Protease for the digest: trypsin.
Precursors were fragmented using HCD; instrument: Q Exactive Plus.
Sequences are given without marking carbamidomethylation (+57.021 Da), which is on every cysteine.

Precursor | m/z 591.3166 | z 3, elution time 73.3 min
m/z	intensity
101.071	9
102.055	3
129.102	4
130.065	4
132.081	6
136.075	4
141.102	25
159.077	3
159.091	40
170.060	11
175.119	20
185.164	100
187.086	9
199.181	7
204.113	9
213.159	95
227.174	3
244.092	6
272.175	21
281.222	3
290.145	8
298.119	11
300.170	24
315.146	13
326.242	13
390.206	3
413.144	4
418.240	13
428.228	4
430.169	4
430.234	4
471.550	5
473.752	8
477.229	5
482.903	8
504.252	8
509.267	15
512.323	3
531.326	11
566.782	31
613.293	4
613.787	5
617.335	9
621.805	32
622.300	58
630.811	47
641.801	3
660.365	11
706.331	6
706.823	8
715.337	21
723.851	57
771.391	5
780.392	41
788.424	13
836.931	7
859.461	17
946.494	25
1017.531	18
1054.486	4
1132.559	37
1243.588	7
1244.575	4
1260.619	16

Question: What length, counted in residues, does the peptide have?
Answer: Length: 15 residues.

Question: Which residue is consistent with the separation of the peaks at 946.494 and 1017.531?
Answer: The peaks are 71.037 apart, matching alanine (A) with residue mass 71.037.

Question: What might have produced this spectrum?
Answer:
- VLLWQDASAQEIKDR - 99%

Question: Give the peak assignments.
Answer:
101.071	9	Imm-Q
102.055	3	Imm-E
129.102	4	?
130.065	4	?
132.081	6	?
136.075	4	?
141.102	25	?
159.077	3	AS internal
159.091	40	Imm-W
170.060	11	?
175.119	20	y1
185.164	100	a2
187.086	9	?
199.181	7	LL-CO internal
204.113	9	?
213.159	95	b2
227.174	3	LL internal
244.092	6	QD internal
272.175	21	LW-CO internal
281.222	3	?
290.145	8	y2
298.119	11	?
300.170	24	LW internal
315.146	13	WQ internal
326.242	13	b3
390.206	3	?
413.144	4	?
418.240	13	y3
428.228	4	LWQ internal
430.169	4	WQD internal
430.234	4	y7 2+
471.550	5	?
473.752	8	y8 2+
477.229	5	?
482.903	8	y12 3+
504.252	8	?
509.267	15	y9 2+
512.323	3	b4
531.326	11	y4
566.782	31	y10 2+
613.293	4	?
613.787	5	?
617.335	9	?
621.805	32	y11-H2O 2+
622.300	58	y11-NH3 2+
630.811	47	y11 2+
641.801	3	?
660.365	11	y5
706.331	6	?
706.823	8	?
715.337	21	y12-NH3 2+
723.851	57	y12 2+
771.391	5	y6-NH3
780.392	41	y13 2+
788.424	13	y6
836.931	7	y14 2+
859.461	17	y7
946.494	25	y8
1017.531	18	y9
1054.486	4	?
1132.559	37	y10
1243.588	7	y11-NH3
1244.575	4	?
1260.619	16	y11